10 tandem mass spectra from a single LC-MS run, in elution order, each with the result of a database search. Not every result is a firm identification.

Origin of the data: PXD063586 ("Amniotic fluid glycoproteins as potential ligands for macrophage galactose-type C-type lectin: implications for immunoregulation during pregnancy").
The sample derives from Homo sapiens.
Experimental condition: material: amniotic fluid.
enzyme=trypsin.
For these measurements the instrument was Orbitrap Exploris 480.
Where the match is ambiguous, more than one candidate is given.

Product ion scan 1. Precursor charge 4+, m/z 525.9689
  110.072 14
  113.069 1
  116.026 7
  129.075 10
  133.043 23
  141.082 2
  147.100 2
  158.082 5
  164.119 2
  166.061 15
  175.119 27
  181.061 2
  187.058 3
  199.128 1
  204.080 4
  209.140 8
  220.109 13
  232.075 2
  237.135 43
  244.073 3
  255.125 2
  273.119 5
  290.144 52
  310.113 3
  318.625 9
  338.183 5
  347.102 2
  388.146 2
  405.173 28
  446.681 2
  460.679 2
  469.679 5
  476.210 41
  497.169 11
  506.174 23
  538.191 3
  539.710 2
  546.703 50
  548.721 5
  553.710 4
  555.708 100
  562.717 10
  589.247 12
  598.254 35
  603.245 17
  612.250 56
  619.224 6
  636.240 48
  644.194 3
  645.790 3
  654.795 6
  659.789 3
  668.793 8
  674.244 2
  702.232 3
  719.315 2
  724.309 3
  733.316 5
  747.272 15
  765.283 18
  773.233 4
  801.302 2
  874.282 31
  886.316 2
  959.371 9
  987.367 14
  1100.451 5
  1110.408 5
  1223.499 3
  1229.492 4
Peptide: VHTE[Methyl]C[Carbamidomethyl]C[Carbamidomethyl]HGDLLEC[Carbamidomethyl]ADDR (85%)
Neutral mass: 2099.846 Da
Assignments: 555.708 (b9^2), 612.250 (b10^2), 290.144 (y2), 546.703 (b9-H2O^2), 636.240 (y5), 237.135 (b2), 476.210 (y4), 405.173 (y3), 175.119 (y1), 133.043 (imm. C(cam)), 765.283 (y6), 603.245 (b10-H2O^2), 747.272 (y6-H2O), 110.072 (imm. H), 318.625 (y5^2), 668.793 (b11^2), 209.140 (a2), 1110.408 (b9), 338.183 (b3), 733.316 (b12^2), 469.679 (b7^2), 273.119 (y2-NH3), 204.080 (int. C[Carbamidomethyl]A-CO), 659.789 (b11-H2O^2), 1223.499 (b10), 724.309 (b12-H2O^2), 310.113 (y5-NH3^2), 388.146 (y3-NH3), 232.075 (int. C[Carbamidomethyl]A), 347.102 (int. C[Carbamidomethyl]AD), 801.302 (b6), 460.679 (b7-H2O^2)

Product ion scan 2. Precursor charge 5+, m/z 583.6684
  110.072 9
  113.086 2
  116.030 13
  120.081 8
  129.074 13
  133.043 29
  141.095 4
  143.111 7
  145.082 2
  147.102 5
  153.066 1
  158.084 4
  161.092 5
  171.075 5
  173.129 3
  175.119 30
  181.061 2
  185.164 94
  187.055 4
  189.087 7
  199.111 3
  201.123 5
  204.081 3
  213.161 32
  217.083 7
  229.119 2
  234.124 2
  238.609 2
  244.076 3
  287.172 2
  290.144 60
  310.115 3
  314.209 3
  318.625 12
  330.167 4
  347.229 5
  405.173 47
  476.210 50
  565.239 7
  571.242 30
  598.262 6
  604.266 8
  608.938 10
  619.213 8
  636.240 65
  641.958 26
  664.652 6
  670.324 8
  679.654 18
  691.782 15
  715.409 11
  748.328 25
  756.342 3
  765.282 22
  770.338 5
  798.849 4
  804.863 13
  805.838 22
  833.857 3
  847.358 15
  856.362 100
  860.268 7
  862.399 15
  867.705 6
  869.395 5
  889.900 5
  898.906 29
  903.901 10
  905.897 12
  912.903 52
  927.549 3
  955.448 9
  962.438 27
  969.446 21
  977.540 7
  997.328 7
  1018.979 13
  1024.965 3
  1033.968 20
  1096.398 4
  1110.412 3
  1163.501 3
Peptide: LVTDLTK[Carbamidomethyl]VHTEC[Carbamidomethyl]C[Carbamidomethyl]HGDLLEC[Carbamidomethyl]ADDR (40%); or LVTDLTKVHTEC[Carbamidomethyl]C[Carbamidomethyl]H[Carbamidomethyl]GDLLEC[Carbamidomethyl]ADDR (10%); or LVTDLTKVH[Carbamidomethyl]TEC[Carbamidomethyl]C[Carbamidomethyl]HGDLLEC[Carbamidomethyl]ADDR (10%); or LVTD[Carbamidomethyl]LTKVHTEC[Carbamidomethyl]C[Carbamidomethyl]HGDLLEC[Carbamidomethyl]ADDR (10%)
Neutral mass: 2913.306 Da
Assignments under the best match: 185.164 (a2), 636.240 (y5), 290.144 (y2), 476.210 (y4), 405.173 (y3), 213.161 (b2), 175.119 (y1), 133.043 (imm. C(cam)), 962.438 (b16^2), 641.958 (b16^3), 765.282 (y6), 679.654 (b17^3), 1018.979 (b17^2), 318.625 (y5^2), 110.072 (imm. H), 619.213 (y5-NH3), 189.087 (int. TD-CO), 217.083 (int. TD), 867.705 (y21^3), 201.123 (int. VT), 330.167 (int. TDL), 1163.501 (y10), 173.129 (int. VT-CO), 314.209 (b3), 310.115 (y5-NH3^2), 927.549 (b8), 287.172 (int. TK[Carbamidomethyl]), 238.609 (y4^2), 229.119 (int. DL)

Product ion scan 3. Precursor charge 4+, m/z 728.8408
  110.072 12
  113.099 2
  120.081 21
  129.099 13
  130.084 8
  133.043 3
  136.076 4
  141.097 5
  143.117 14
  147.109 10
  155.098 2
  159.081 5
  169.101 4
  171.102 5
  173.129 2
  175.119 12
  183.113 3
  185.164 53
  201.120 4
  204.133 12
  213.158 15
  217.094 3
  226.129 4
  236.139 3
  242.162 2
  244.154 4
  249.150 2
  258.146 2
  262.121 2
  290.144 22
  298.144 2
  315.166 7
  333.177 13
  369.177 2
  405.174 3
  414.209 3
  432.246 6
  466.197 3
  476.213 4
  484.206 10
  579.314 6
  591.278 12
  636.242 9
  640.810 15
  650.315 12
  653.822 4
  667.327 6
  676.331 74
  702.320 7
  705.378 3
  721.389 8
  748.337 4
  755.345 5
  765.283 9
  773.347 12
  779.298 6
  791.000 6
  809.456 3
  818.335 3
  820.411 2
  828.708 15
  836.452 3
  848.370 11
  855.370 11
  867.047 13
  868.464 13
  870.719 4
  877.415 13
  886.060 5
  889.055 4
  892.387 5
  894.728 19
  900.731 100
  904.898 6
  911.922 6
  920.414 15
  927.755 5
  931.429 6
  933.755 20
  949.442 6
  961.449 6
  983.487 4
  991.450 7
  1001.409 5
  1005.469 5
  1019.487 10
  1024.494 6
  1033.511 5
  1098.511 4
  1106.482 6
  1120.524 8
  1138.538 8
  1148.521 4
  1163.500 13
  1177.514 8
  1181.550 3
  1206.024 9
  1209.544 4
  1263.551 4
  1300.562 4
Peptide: none found
Neutral mass: 2911.334 Da

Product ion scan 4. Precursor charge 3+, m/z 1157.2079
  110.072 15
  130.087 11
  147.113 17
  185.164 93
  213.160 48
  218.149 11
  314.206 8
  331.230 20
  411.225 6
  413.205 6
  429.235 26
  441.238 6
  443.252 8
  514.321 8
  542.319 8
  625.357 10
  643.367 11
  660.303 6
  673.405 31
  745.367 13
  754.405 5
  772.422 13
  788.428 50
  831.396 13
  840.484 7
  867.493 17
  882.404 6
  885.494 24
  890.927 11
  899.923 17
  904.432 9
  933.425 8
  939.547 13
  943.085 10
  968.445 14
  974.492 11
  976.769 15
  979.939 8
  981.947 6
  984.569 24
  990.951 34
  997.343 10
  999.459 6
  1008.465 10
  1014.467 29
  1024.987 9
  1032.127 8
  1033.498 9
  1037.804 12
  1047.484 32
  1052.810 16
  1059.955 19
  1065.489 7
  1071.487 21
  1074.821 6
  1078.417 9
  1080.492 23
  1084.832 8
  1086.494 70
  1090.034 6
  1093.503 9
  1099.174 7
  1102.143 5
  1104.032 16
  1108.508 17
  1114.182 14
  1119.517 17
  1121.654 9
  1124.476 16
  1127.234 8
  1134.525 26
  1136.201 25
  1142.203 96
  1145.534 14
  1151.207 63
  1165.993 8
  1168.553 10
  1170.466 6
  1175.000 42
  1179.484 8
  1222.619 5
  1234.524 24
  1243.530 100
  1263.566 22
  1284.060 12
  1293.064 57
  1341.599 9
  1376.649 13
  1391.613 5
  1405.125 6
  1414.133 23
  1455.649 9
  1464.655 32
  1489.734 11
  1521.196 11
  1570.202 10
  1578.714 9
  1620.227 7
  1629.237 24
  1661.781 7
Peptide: LVTDLTK[Glutaryl]VHTEC[Carbamidomethyl]C[Carbamidomethyl]HGDLLEC[Carbamidomethyl]ADDRADLAK (90%)
Neutral mass: 3468.602 Da
Assignments: 1243.530 (y21^2), 185.164 (a2), 1086.494 (y27^3), 1151.207 (parent-H2O^3), 1293.064 (y22^2), 788.428 (y7), 213.160 (b2), 1175.000 (y20^2), 990.951 (b16^2), 1047.484 (b17^2), 1464.655 (y24^2), 673.405 (y6), 429.235 (b4), 1134.525 (y10), 1234.524 (y21-H2O^2), 885.494 (b7), 1629.237 (y27^2), 984.569 (b8), 1414.133 (y23^2), 1263.566 (y11), 1059.955 (y18^2), 1119.517 (y28^3), 899.923 (y16^2), 147.113 (y1), 1104.032 (b18^2), 1124.476 (y19^2), 1052.810 (y26^3), 110.072 (imm. H), 745.367 (y13^2), 831.396 (y15^2), 1376.649 (y12), 1489.734 (y13), 218.149 (y2), 890.927 (y16-H2O^2), 130.087 (y1-NH3), 974.492 (y9), 1521.196 (y25^2), 643.367 (b6), 1168.553 (b19^2), 1570.202 (b26^2), 625.357 (b6-H2O), 1578.714 (y26^2), 1341.599 (b22^2), 1455.649 (y24-H2O^2), 1165.993 (y20-H2O^2), 542.319 (b5), 443.252 (b7^2), 979.939 (y17^2), 514.321 (a5), 314.206 (b3), 933.425 (b15^2), 1661.781 (y15), 1620.227 (y27-H2O^2), 981.947 (b16-H2O^2), 1405.125 (y23-H2O^2), 411.225 (b4-H2O)

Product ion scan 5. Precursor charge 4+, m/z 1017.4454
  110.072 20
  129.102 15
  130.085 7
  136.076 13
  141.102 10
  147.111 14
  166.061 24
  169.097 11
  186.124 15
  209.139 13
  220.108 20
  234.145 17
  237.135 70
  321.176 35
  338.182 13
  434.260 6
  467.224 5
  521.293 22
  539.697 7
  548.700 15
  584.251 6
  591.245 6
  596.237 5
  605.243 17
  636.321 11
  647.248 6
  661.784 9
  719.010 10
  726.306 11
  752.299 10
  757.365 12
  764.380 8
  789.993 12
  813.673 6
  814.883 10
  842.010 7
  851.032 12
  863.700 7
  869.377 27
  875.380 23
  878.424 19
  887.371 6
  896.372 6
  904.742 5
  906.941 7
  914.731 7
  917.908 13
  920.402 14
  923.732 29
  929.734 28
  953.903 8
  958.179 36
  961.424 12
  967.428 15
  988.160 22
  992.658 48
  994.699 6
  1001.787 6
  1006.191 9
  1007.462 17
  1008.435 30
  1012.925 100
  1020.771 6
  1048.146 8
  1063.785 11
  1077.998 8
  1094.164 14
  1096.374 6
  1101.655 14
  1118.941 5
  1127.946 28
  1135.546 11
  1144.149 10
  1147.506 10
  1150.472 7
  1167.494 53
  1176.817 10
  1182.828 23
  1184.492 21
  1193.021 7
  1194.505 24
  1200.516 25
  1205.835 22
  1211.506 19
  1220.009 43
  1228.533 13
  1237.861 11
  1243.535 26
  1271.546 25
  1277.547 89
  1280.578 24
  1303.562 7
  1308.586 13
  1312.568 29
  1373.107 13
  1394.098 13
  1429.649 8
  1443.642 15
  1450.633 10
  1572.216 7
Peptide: VHTEC[Carbamidomethyl]C[Carbamidomethyl]HGDLLEC[Carbamidomethyl]ADDRADLAK[Carbamidomethyl]YIC[Carbamidomethyl]ENQDSISSK (90%)
Neutral mass: 4065.752 Da
Assignments: 1277.547 (y32^3), 237.135 (b2), 1167.494 (y10), 1220.009 (b21^2), 321.176 (y3), 1312.568 (b22^2), 929.734 (b23^3), 1127.946 (b19^2), 1280.578 (y11), 875.380 (b22^3), 1182.828 (b29^3), 521.293 (y5), 1184.492 (b20^2), 110.072 (imm. H), 878.424 (y8), 1211.506 (b21-NH3^2), 1007.462 (y9), 234.145 (y2), 605.243 (b10^2), 129.102 (y1-H2O), 967.428 (b24^3), 548.700 (b9^2), 1443.642 (y12), 1094.164 (y28^3), 147.111 (y1), 1373.107 (y23^2), 136.076 (imm. Y), 338.182 (b3), 1394.098 (b23^2), 1308.586 (y22^2), 209.139 (a2), 789.993 (b20^3), 757.365 (y19^3), 636.321 (y6), 1135.546 (y19^2), 1063.785 (b26^3), 726.306 (b12^2), 814.883 (y13^2), 752.299 (b19^3), 1450.633 (b24^2), 1147.506 (y29^3), 661.784 (b11^2), 764.380 (y7), 1429.649 (y24^2), 1572.216 (y27^2), 1303.562 (b22-H2O^2), 1150.472 (y10-NH3), 906.941 (y15^2), 130.085 (y1-NH3), 539.697 (b9-H2O^2), 584.251 (y10^2), 1020.771 (b25^3), 434.260 (y4), 813.673 (b21^3), 467.224 (b4), 596.237 (b10-H2O^2), 1118.941 (b19-H2O^2)

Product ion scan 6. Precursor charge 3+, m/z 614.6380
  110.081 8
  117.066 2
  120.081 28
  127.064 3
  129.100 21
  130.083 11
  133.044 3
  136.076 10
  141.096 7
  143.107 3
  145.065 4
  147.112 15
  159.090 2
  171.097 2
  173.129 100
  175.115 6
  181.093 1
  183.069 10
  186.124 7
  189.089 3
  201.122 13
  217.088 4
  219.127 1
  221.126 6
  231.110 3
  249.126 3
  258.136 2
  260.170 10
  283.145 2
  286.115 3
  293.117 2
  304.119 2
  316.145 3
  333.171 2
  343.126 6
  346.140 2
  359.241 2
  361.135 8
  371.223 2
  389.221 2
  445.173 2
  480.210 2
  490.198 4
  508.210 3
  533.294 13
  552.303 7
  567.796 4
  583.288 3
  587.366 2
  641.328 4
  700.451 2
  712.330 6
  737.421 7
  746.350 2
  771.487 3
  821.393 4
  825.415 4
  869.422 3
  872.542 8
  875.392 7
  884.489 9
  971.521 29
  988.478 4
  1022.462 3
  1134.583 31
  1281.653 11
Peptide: TVGSDTFYSFK[Carbamidomethyl]YEIK (75%)
Neutral mass: 1840.892 Da
Assignments: 173.129 (a2), 1134.583 (y8), 971.521 (y7), 120.081 (imm. F), 147.112 (y1), 201.122 (b2), 1281.653 (y9), 136.076 (imm. Y), 884.489 (y6), 361.135 (int. GSDT), 737.421 (y5), 552.303 (y4), 821.393 (y13^2), 567.796 (y8^2), 641.328 (y9^2), 583.288 (int. YSFK[Carbamidomethyl])

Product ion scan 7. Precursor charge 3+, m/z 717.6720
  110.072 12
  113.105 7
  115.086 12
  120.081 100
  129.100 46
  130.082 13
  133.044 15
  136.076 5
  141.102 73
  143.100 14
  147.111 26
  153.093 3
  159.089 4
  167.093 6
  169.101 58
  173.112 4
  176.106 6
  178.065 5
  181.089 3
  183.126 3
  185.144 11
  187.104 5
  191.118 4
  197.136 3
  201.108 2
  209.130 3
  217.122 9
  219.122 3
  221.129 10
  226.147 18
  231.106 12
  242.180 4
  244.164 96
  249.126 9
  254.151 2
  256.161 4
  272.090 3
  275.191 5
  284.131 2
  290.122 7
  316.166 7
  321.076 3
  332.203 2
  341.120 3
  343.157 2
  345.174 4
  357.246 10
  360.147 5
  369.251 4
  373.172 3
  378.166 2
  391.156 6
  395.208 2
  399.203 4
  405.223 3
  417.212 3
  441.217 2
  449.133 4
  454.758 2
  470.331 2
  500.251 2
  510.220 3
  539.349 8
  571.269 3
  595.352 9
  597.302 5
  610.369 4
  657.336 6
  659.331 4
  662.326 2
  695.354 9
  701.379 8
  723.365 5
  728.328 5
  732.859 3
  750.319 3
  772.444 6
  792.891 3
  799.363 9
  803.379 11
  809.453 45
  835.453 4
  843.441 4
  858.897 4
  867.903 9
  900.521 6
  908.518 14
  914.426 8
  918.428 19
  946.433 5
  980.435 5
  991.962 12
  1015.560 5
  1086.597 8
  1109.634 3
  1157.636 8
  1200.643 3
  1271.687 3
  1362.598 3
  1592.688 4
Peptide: [Delta:H(2)C(2)]-AAFTEC[Carbamidomethyl]C[Carbamidomethyl]QAADKAAC[Carbamidomethyl]LLPK (90%)
Neutral mass: 2149.994 Da
Assignments: 120.081 (imm. F), 244.164 (y2), 141.102 (a2), 169.101 (b2), 147.111 (y1), 918.428 (y16^2), 133.044 (imm. C(cam)), 991.962 (y17^2), 803.379 (y14^2), 221.129 (int. FT-CO), 357.246 (y3), 867.903 (y15^2), 249.126 (int. FT), 1157.636 (y11), 1086.597 (y10), 316.166 (b3), 772.444 (y7), 900.521 (y8), 1015.560 (y9), 723.365 (y13^2), 858.897 (y15-H2O^2), 399.203 (b4-H2O), 417.212 (b4), 378.166 (int. FTE), 470.331 (y4)

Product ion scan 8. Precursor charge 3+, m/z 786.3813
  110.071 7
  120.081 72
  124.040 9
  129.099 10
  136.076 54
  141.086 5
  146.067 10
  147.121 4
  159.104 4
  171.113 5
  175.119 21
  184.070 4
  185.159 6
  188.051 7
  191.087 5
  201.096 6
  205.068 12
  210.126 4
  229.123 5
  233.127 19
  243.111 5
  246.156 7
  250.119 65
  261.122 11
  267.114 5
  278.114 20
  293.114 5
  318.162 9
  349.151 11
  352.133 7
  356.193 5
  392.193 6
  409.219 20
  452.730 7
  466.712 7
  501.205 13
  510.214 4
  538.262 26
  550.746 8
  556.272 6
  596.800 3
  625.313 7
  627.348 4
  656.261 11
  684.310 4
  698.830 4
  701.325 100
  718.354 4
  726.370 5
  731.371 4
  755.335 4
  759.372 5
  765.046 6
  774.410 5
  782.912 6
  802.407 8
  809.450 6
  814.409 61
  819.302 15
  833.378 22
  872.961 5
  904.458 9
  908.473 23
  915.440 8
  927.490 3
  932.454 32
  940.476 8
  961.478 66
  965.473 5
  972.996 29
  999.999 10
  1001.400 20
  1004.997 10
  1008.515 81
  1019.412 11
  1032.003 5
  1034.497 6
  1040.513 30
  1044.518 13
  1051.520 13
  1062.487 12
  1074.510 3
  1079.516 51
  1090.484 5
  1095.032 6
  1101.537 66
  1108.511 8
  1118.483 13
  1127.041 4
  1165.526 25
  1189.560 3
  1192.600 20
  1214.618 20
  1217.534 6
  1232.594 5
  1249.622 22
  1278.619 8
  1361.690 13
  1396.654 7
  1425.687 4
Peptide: NYAEAK[Carbamidomethyl]DVFLGMFLYEYAR (55%); or NYAEAKD[Carbamidomethyl]VFLGMFLYEYAR (10%); or NYAEAKDVFLGM[Carbamidomethyl]FLYEYAR (5%)
Neutral mass: 2356.122 Da
Assignments under the best match: 701.325 (y5), 120.081 (imm. F), 961.478 (y7), 250.119 (a2), 814.409 (y6), 136.076 (imm. Y), 1040.513 (y17^2), 538.262 (y4), 175.119 (y1), 278.114 (b2), 409.219 (y3), 349.151 (b3), 261.122 (y4-NH3^2), 1004.997 (y16^2), 940.476 (y15^2), 246.156 (y2), 1396.654 (b12), 392.193 (y3-NH3), 1032.003 (y17-NH3^2), 293.114 (int. YE), 171.113 (int. LG), 698.830 (b12^2), 1074.510 (y8-H2O)

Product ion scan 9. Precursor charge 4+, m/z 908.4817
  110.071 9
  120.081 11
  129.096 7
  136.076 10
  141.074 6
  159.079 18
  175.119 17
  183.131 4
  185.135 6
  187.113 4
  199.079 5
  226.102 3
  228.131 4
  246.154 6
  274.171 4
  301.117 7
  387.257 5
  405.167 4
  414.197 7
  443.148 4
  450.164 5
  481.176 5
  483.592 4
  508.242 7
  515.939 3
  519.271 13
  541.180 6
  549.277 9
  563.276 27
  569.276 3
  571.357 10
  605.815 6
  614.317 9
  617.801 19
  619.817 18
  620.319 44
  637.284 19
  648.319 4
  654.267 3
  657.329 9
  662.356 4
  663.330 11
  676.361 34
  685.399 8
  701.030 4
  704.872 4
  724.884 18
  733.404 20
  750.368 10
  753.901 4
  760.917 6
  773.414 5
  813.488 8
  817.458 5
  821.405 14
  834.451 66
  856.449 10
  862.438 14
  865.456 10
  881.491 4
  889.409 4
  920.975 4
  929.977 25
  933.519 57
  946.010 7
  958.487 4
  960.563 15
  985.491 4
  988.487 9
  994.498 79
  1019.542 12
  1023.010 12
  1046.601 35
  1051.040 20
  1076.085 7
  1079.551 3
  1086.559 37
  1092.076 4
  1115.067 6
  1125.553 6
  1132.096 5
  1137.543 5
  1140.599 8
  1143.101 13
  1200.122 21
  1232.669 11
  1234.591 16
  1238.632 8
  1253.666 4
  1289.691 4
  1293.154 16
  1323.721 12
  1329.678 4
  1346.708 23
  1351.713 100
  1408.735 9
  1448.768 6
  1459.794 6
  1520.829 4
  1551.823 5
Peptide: SGNTFRPEVHLLPPPSEELALNE[Carbamidomethyl]LVTLTC[Carbamidomethyl]LAR (90%)
Neutral mass: 3629.898 Da
Assignments: 1351.713 (b12), 994.498 (b18^2), 834.451 (y7), 933.519 (y8), 620.319 (y5), 1086.559 (b20^2), 1046.601 (y9), 676.361 (b12^2), 563.276 (b10^2), 929.977 (b17^2), 1346.708 (y11), 1200.122 (b22^2), 733.404 (y6), 1051.040 (b19^2), 637.284 (int. PPPSEE), 619.817 (b11^2), 724.884 (b13^2), 175.119 (y1), 1293.154 (b23^2), 862.438 (b23^3), 519.271 (y4), 1143.101 (b21^2), 1323.721 (a12), 120.081 (imm. F), 1232.669 (y10), 856.449 (b16-H2O^2), 865.456 (b16^2), 988.487 (b9), 110.071 (imm. H), 1140.599 (y20^2), 1238.632 (b11), 508.242 (int. PPPSE), 301.117 (int. NE[Carbamidomethyl]), 414.197 (int. LNE[Carbamidomethyl]), 246.154 (y2), 1125.553 (b10), 1459.794 (y12), 1448.768 (b13), 773.414 (b14^2), 1132.096 (y20-NH3^2), 701.030 (b19^3), 889.409 (b8), 985.491 (b18-H2O^2), 483.592 (b13^3), 1329.678 (y11-NH3), 920.975 (b17-H2O^2), 1092.076 (y19^2), 515.939 (b14^3)

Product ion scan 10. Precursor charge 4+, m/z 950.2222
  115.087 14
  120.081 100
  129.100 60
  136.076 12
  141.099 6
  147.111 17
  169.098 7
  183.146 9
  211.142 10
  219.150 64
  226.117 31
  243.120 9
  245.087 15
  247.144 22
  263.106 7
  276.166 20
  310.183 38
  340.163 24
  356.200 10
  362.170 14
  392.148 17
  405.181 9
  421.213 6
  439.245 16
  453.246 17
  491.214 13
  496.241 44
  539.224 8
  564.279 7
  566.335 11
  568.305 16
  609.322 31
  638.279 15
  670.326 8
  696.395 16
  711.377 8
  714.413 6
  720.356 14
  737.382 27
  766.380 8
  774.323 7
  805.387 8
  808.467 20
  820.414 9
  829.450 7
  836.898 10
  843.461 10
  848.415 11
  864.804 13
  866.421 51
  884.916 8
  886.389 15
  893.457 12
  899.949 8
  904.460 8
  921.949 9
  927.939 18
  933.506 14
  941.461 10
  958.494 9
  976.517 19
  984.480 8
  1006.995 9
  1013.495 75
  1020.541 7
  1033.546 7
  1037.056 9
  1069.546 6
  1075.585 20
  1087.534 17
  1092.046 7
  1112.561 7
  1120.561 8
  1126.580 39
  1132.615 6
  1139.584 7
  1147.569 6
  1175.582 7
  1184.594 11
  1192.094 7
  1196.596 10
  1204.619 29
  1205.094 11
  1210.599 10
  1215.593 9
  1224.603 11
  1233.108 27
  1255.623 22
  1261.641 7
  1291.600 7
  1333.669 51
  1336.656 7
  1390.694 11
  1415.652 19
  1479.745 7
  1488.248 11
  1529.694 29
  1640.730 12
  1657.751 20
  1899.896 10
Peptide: VFDEFKPLVEEPQNLIK[Glutaryl]QNC[Carbamidomethyl]ELFEQLGEYK (90%)
Neutral mass: 3796.860 Da
Assignments: 120.081 (imm. F), 1013.495 (y8), 219.150 (a2), 866.421 (y7), 1333.669 (b11), 496.241 (y4), 1126.580 (y9), 609.322 (y5), 226.117 (int. PQ), 1529.694 (y12), 1204.619 (b10), 1233.108 (y19^2), 737.382 (y6), 340.163 (int. PQN), 1255.623 (y10), 247.144 (b2), 1075.585 (b9), 1657.751 (y13), 976.517 (b8), 1415.652 (y11), 392.148 (int. FDE), 147.111 (y1), 453.246 (int. PQNL), 638.279 (b5), 720.356 (y6-NH3), 362.170 (b3), 491.214 (b4), 136.076 (imm. Y), 893.457 (b15^2), 1640.730 (y13-NH3), 1184.594 (y18^2), 848.415 (b20^3), 1224.603 (y19-NH3^2), 211.142 (int. PL), 1899.896 (y14), 941.461 (y22^3), 958.494 (b8-H2O), 1006.995 (y15^2), 766.380 (b6), 1120.561 (y17^2), 1336.656 (b21^2), 1175.582 (y18-H2O^2), 421.213 (y3-H2O)